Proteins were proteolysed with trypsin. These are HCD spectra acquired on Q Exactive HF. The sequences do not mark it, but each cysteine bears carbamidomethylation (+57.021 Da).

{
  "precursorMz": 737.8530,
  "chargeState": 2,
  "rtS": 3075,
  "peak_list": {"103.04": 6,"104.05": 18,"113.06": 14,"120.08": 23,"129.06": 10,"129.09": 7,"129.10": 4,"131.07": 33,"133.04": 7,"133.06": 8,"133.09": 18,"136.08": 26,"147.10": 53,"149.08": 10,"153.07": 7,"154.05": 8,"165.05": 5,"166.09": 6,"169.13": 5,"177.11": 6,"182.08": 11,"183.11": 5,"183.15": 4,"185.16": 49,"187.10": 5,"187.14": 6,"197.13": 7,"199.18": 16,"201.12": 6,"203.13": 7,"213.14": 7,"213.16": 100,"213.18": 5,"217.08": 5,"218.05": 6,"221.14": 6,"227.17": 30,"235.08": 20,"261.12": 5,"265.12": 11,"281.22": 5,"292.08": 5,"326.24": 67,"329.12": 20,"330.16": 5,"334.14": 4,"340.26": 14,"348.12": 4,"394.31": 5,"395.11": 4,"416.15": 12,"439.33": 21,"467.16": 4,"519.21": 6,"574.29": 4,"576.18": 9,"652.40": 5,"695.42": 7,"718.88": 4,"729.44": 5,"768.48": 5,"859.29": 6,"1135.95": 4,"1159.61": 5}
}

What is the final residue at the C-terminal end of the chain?
Tyrosine (Y)

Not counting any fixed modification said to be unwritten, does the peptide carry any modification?
Yes; oxidation on M11.

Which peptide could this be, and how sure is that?
VLLLITDMCSM[Oxidation]Y 99%

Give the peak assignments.
182.08 is y1 | 329.12 is y2 | 416.15 is y3 | 576.18 is y4 | 213.16 is b2 | 326.24 is b3 | 439.33 is b4 | 768.48 is b7 | 265.12 is y2-CH4SO | 185.16 is a2 | 199.18 is int. LL-CO | 217.08 is int. TD | 227.17 is int. LL | 235.08 is int. SM[Oxidation] | 292.08 is int. MC | 340.26 is int. LLL | 348.12 is int. TDM | 395.11 is int. CSM[Oxidation] | 104.05 is imm M | 133.04 is imm C(cam) | 136.08 is imm Y

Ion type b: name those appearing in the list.
b2, b3, b4 and b7.